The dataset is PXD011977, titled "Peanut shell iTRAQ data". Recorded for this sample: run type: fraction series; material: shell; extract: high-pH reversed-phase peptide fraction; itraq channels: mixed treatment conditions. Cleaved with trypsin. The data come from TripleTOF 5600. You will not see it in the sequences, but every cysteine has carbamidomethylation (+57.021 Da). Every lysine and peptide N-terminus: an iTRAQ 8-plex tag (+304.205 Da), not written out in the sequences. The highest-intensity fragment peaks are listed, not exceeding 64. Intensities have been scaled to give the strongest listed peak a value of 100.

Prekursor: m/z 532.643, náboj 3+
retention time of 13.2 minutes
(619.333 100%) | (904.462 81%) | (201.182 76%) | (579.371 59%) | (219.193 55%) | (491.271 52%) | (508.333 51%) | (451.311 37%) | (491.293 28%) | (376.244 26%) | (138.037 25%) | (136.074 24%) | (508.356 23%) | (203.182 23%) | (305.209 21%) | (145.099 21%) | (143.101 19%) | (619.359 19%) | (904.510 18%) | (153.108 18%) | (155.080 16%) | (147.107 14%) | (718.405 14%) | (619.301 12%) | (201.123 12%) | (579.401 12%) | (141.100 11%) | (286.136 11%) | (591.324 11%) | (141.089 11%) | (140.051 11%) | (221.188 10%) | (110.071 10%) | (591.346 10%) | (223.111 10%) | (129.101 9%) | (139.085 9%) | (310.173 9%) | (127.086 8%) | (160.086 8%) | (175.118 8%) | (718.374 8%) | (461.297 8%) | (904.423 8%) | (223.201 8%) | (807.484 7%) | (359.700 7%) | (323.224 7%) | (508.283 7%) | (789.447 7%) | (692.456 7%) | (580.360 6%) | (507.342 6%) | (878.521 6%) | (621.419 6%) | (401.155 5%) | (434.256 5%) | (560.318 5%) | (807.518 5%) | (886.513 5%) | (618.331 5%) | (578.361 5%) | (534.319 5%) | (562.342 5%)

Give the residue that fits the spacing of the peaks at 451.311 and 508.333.
Observed difference: 57.022. Matching residue: glycine (G). Residue mass: 57.021.

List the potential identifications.
- ADQVADIAGK (confidence 0.99)

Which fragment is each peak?
286.14 internal VAD; 305.21 cleaved tag; 376.24 b1; 451.31 y1; 491.27 b2; 508.33 y2; 562.34 y3-NH3; 579.37 y3; 591.35 a3; 619.33 b3; 692.46 y4; 718.41 b4; 789.45 b5; 807.48 y5; 878.52 y6; 904.46 b6